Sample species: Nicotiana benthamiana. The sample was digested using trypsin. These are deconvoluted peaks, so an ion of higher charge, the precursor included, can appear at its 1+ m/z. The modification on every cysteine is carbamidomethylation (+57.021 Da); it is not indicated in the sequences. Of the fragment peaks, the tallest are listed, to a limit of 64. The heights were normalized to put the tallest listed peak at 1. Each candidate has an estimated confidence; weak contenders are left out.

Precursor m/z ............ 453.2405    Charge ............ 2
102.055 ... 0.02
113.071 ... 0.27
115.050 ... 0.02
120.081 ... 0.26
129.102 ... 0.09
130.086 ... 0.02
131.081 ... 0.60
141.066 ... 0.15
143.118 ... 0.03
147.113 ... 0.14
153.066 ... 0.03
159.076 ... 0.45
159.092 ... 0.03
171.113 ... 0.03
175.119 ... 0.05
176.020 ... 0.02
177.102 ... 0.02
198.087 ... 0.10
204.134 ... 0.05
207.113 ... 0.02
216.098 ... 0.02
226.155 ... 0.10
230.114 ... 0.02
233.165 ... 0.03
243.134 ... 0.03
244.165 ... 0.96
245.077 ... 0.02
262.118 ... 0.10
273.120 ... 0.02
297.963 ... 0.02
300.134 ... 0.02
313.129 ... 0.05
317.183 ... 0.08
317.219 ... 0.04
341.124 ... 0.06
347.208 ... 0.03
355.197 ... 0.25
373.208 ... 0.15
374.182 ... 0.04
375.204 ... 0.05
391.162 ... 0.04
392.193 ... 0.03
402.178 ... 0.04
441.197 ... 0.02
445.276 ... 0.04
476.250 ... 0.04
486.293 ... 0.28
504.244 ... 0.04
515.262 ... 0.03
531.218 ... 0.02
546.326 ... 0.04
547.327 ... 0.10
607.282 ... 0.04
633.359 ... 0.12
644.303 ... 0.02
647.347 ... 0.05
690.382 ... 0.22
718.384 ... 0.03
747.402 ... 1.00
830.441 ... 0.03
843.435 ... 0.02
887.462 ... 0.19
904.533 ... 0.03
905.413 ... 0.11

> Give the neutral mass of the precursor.
Evaluating 2 × (m/z − 1.00728) gives 904.466 Da.

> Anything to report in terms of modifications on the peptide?
No modification to report.

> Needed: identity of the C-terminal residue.
K = lysine.

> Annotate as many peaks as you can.
147.113 [y1] | 244.165 [y2] | 373.208 [y3] | 486.293 [y4] | 633.359 [y5] | 317.183 [y5++] | 690.382 [y6] | 747.402 [y7] | 159.076 [b2] | 216.098 [b3] | 273.120 [b4] | 129.102 [y1-H2O] | 130.086 [y1-NH3] | 226.155 [y2-H2O] | 355.197 [y3-H2O] | 830.441 [y8-H2O] | 141.066 [b2-H2O] | 198.087 [b3-H2O] | 402.178 [b5-H2O] | 515.262 [b6-H2O] | 644.303 [b7-H2O] | 131.081 [a2] | 115.050 [int GG] | 243.134 [int IE] | 262.118 [int GGF] | 375.204 [int GGFI] | 102.055 [immonium E] | 120.081 [immonium F]

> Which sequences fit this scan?
- GTGGFIEPK (0.99)

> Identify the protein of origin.
Chlorophyll a-b binding protein, chloroplastic (LOC104232431, A0A1U7WVM3, Nicotiana sylvestris), residues 86 to 94; it is shared, with other genes numbering 3.

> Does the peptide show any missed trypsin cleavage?
None were missed.

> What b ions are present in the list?
b2, b3 and b4.